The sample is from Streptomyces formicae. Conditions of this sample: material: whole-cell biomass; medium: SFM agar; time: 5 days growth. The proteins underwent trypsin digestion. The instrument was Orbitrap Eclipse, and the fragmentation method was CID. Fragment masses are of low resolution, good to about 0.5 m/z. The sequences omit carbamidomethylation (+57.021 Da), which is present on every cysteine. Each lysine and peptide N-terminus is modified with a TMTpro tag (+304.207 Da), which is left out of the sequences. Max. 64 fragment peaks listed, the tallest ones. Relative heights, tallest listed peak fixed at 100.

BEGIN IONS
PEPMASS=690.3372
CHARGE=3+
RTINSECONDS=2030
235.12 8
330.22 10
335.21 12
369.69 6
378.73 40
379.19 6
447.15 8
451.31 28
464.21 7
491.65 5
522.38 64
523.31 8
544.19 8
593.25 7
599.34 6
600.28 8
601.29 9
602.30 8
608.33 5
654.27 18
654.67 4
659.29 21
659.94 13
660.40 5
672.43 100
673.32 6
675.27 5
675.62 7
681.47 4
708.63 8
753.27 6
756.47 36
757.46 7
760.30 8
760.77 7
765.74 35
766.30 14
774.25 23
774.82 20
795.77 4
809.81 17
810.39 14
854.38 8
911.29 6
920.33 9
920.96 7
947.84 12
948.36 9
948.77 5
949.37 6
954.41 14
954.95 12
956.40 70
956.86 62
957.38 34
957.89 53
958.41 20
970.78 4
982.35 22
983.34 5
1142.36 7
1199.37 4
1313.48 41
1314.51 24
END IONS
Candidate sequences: {"CQCTGACGNPHAK": "confident"}
Monoisotopic mass: 2067.9898 Da
Intensity explained: 41%
Backbone bonds with an ion: 11 of 12
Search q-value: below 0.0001
Protein match: Uncharacterized protein (KY5_2569, A0A291Q7W6)
Order not fixed by the main ion series: C1-Q2
Fragment annotation:
330.22,y(3) 2+
378.73,y(4) 2+
451.31,y(1)
464.21,y(6) 2+
491.65,b(6) 2+
522.38,y(2)
523.31,y(2) iso1
544.19,y(7) 2+
593.25,b(2)
608.33,y(9) 2+
659.29,y(10) 2+ or y(3)
753.27,b(3)
756.47,y(4)
757.46,y(4) iso1
765.74,b(11)-NH3 2+ or b(11)-H2O 2+
774.25,b(11) 2+
809.81,b(12) 2+
854.38,b(4)
911.29,b(5)
982.35,b(6)
983.34,b(6) iso1
1142.36,b(7)
1199.37,b(8)
1313.48,b(9)
1314.51,b(9) iso1